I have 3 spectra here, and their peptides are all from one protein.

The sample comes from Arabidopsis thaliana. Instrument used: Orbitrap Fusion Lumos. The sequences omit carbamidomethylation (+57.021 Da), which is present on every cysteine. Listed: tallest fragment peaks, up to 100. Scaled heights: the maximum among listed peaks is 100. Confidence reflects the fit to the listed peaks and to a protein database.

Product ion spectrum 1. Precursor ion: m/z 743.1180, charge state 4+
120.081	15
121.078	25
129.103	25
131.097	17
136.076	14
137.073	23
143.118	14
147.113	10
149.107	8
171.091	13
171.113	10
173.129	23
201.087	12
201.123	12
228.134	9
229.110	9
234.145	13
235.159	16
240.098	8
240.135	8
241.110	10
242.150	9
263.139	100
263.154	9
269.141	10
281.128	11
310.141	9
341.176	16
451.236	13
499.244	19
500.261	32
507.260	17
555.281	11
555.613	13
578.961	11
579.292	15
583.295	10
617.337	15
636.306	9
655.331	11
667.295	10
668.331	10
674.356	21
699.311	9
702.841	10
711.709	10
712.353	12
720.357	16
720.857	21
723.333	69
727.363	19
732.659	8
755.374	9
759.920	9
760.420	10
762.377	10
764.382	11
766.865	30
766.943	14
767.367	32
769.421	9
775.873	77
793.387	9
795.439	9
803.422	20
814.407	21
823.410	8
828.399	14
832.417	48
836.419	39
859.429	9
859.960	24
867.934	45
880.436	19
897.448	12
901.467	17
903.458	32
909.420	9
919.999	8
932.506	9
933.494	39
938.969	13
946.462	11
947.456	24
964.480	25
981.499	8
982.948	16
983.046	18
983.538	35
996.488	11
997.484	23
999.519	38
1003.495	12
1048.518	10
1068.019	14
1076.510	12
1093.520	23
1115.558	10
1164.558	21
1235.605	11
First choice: VQSLHSLHNTMSSQLAAAEQLSECLSK (0.99)
Peak annotations:
b14^2 775.873
y6 723.333
b15^2 832.417
b16^2 867.934
y7 836.419
b9-NH3^2 500.261
b17^2 903.458
b14-NH3^2 767.367
b14-H2O^2 766.865
y8 964.480
y1-H2O 129.103
y8-NH3 947.456
internal SL-CO 173.129
y9 1093.520
y10 1164.558
y4 507.260
b16^3 iso1 579.292
y2 234.145
b15^3 iso1 555.613
b18^2 938.969
internal AE 201.087
internal SL 201.123
b19^2 1003.495
b15^3 555.281
b16^3 578.961
y8-H2O 946.462
y11 1235.605
b21-NH3^2 1115.558
y1 147.113
b12^2 668.331
b13-H2O^2 702.841
y5 636.306
b16-NH3^2 859.429
y5-NH3^2 310.141
internal QL 242.150
b2 228.134
b15-H2O^2 823.410

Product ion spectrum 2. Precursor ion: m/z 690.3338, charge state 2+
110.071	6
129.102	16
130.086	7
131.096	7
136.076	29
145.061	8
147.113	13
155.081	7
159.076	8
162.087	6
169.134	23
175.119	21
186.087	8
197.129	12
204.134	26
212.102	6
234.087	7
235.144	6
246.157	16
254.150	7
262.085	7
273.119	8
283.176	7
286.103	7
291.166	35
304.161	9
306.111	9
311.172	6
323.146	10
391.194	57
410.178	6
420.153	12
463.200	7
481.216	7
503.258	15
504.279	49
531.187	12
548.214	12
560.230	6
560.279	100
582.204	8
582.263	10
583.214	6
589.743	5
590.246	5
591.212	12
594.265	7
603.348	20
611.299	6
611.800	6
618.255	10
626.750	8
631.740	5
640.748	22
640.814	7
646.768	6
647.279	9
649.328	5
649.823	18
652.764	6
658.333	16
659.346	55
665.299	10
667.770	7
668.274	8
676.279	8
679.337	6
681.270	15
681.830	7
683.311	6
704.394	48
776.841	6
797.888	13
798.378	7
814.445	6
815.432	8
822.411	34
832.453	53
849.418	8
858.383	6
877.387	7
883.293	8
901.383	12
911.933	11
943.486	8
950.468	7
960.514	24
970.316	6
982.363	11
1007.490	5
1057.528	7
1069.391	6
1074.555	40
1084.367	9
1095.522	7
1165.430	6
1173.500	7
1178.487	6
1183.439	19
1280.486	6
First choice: TGM[+15.9949]NQQTVLSER (0.99)
Peak annotations:
y3 391.194
y7 832.453
y4 504.279
y6 704.394
y9 1074.555
y8 960.514
y1 175.119
y5 603.348
p-CH4SO^2 658.333
b4 420.153
b5-NH3 531.187
b5 548.214
y2 304.161
b3 306.111
b2 159.076
y8-NH3 943.486
b6 676.279
y7-NH3 815.432
y9-NH3 1057.528
b8-H2O 858.383
y10^2 iso1 611.800
y7-H2O 814.445
y10^2 611.299

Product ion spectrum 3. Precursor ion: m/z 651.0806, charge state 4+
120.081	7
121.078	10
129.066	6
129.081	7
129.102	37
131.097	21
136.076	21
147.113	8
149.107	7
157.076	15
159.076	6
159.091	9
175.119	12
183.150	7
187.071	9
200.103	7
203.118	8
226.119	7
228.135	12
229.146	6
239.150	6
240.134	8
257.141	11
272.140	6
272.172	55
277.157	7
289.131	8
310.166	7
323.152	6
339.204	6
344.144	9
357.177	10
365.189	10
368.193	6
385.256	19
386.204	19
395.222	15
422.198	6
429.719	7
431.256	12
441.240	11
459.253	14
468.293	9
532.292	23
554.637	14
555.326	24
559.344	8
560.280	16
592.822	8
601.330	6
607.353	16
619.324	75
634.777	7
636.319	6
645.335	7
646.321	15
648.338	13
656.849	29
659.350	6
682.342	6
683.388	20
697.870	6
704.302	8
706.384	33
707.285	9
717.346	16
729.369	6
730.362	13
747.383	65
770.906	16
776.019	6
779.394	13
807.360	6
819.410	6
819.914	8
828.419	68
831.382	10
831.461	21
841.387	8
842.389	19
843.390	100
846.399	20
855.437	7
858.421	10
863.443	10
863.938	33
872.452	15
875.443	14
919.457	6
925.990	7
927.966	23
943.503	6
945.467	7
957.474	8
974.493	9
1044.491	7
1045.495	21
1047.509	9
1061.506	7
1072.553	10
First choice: KQEPYAEKPLQVEDAQQSM[+15.9949]IPR (0.99)
Peak annotations:
y5 619.324
b14^2 828.419
y6 747.383
y2 272.172
b12^2 706.384
b15^2 863.938
b11^2 656.849
y5-CH4SO 555.326
y4 532.292
b16^2 927.966
immonium Y 136.076
b7 846.399
y6-CH4SO 683.388
y3 385.256
b3 386.204
b13^2 770.906
b5 646.321
y7 875.443
y6-NH3 730.362
b11-NH3^2 648.338
y1 175.119
internal QV 228.135
internal QVE 357.177
y6-H2O^2 365.189
y7-NH3 858.421
internal DA 187.071
y4-CH4SO 468.293
internal VED 344.144
b8 974.493
b10^2 592.822
b8-NH3 957.474
b2-NH3 240.134
b14-H2O^2 iso1 819.914
internal AQ 200.103
b2-H2O^2 120.081
y9 1061.506
y5^2 310.166
b14-H2O^2 819.410
internal PLQVED 682.342
b16-NH3^2 919.457
y6-H2O 729.369
internal DA-CO 159.076
b3-H2O 368.193
b12-NH3^2 697.870
internal PLQ 339.204
b2-H2O 239.150

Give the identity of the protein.
Nuclear pore complex protein NUP214 (NUP214, F4I1T7).